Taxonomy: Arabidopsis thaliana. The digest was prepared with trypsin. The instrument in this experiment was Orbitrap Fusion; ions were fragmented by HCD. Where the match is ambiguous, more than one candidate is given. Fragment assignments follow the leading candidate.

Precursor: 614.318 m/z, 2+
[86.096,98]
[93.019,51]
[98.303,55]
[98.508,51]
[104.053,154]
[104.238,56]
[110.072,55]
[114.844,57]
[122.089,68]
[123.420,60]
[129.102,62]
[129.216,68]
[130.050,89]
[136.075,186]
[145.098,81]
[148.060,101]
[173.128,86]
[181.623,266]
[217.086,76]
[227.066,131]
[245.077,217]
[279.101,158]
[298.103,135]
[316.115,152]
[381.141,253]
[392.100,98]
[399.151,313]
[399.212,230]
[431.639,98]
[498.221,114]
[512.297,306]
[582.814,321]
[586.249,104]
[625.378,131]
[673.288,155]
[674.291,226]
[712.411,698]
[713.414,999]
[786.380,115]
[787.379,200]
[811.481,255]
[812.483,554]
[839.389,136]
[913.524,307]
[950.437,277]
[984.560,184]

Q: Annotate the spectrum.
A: [(399.212, "y3+"), (512.297, "y4+"), (625.378, "y5+"), (712.411, "y6+"), (811.481, "y7+"), (245.077, "b2+"), (316.115, "b3+"), (227.066, "b2-H2O+"), (298.103, "b3-H2O+"), (399.151, "b4-H2O+"), (498.221, "b5-H2O+"), (217.086, "a2+"), (86.096, "imm(L/I)"), (110.072, "imm(H)")]

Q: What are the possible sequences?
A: EDATVSIIHSR [very high]

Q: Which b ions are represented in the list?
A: b2 and b3.